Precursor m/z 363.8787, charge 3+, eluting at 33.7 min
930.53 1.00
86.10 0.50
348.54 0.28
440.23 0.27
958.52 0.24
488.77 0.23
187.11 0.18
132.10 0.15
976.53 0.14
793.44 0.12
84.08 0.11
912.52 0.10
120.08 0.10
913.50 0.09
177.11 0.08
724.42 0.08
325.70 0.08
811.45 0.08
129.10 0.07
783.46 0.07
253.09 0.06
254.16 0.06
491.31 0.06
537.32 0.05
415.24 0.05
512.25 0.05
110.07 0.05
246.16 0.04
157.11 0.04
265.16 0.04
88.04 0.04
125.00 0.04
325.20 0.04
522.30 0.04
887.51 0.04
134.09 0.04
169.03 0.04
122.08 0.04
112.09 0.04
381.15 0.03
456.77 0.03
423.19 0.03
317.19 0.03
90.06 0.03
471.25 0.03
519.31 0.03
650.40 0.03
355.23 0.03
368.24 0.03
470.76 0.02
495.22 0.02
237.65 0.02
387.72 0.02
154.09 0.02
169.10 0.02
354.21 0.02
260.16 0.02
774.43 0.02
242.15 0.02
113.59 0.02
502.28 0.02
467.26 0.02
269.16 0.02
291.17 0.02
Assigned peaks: y1 +I (132.10), y4 +RSF (522.30), y5 +K (650.40), y5^2 (325.70), y8^2 +PAD (467.26), b2 +RP (254.16), b3 +A (325.20), b4 +D (440.23), b6 +KR (724.42), b7 +S (811.45), b8 +F (958.52), y5-17^2 (317.19), b7-18 (793.44), b8-18^2 (470.76), b8-17^2 (471.25), a7 (783.46), a8 (930.53), KRSF internal (519.31), imm(K-17) (84.08), imm(L/I) (86.10), imm(D) (88.04), imm(R-17) (112.09), imm(F) (120.08)
Top hit: RPADKRSFI
Estimated probability: 99%
Other candidates: none found
Calculated monoisotopic mass: 1088.6091 Da
Share of listed intensity explained: 58%
Cleavages seen: 8 of 8
Neutral mass: 1088.614 Da

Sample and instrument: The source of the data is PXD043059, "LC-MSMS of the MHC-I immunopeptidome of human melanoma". In terms of species, the sample is from Homo sapiens. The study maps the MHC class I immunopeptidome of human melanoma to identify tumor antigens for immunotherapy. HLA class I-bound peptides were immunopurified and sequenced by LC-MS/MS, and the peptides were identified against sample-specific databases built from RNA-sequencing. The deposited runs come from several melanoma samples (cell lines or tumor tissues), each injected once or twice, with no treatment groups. Conditions of this sample: extract: MHC class I immunoprecipitated peptides. Peptides analyzed as is, no protease digest. Data were collected on orbitrap.